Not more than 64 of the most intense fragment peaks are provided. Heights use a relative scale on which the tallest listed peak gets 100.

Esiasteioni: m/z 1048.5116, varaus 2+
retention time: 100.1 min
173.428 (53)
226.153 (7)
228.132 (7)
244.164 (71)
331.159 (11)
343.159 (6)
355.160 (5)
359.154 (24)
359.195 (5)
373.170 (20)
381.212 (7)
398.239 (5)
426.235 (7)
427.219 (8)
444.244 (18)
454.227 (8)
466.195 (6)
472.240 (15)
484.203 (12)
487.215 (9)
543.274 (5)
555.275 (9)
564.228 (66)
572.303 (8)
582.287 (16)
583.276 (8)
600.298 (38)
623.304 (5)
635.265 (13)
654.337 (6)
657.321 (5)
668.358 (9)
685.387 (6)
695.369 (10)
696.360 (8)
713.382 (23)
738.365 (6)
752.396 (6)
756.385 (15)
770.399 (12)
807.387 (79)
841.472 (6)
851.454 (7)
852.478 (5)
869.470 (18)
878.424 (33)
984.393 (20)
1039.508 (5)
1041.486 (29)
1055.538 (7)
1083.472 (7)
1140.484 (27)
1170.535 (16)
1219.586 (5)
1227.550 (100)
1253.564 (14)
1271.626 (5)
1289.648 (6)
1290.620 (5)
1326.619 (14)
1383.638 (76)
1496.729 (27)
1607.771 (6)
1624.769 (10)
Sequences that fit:
1) IGSDVQLGVGEYAPSTYDPK, high, 99%
Modified residues: none
Formula: C93H142N22O33
Error: -1.1 ppm
Intensity explained: 76%
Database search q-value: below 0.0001
Neutral mass: 2095.009 Da
Fragment matches:
* 244.164 = y2
* 359.195 = y3
* 623.304 = y5
* 807.387 = y7
* 878.424 = y8
* 1041.486 = y9
* 1170.535 = y10
* 1227.550 = y11
* 1326.619 = y12
* 1383.638 = y13
* 1496.729 = y14
* 1624.769 = y15
* 373.170 = b4
* 472.240 = b5
* 600.298 = b6
* 713.382 = b7
* 770.399 = b8
* 869.470 = b9
* 1055.538 = b11
* 1289.648 = b13
* 226.153 = y2-H2O
* 1607.771 = y15-NH3
* 355.160 = b4-H2O
* 454.227 = b5-H2O
* 582.287 = b6-H2O
* 583.276 = b6-NH3
* 695.369 = b7-H2O
* 696.360 = b7-NH3
* 752.396 = b8-H2O
* 851.454 = b9-H2O
* 1271.626 = b13-H2O
* 444.244 = a5
* 572.303 = a6
* 685.387 = a7
* 841.472 = a9
* 1039.508 = p-H2O 2+
* 228.132 = internal VQ
* 343.159 = internal DVQ
* 359.154 = internal GSDV
* 398.239 = internal VQLG
* 564.228 = internal PSTYD

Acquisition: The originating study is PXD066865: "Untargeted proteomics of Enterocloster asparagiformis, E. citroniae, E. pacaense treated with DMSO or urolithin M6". Sample conditions: material: cell lysate; treatment: vehicle (DMSO); time: 4 h. For digestion, trypsin was used. MS used: Orbitrap Fusion.